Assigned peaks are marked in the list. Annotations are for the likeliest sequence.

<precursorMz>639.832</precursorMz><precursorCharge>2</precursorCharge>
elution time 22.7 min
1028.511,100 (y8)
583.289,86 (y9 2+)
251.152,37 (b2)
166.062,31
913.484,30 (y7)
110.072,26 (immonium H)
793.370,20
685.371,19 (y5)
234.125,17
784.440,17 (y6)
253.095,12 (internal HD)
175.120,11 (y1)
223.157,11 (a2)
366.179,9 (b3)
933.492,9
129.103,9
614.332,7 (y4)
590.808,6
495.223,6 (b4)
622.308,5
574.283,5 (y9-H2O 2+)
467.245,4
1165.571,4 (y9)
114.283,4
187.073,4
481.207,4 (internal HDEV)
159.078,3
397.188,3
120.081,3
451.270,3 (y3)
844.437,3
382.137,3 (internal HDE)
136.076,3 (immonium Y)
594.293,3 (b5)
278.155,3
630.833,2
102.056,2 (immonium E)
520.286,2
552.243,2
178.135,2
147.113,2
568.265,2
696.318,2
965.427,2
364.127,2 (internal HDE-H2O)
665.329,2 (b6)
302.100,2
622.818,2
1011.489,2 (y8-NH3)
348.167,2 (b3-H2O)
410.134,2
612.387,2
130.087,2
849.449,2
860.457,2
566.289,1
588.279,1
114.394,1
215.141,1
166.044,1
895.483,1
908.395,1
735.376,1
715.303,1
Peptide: IHDEVAYYIR
How sure: medium, 75%
Alternatives: LHDEVAYYIR, very low, 20%
Mass alone cannot separate the I and L versions.
Observed mass: 1277.649 Da

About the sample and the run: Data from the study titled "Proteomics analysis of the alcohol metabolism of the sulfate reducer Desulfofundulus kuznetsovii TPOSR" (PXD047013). Sample from Desulfofundulus sp. TPOSR. Experimental condition: strain: TPOSR (DSM 110707); genome: GCF_011393055.1; material: cells; treatment: methanol (20 mM) as electron donor; time: mid-exponential phase. The sample was digested using trypsin. Measured on Orbitrap Exploris 480 (HCD).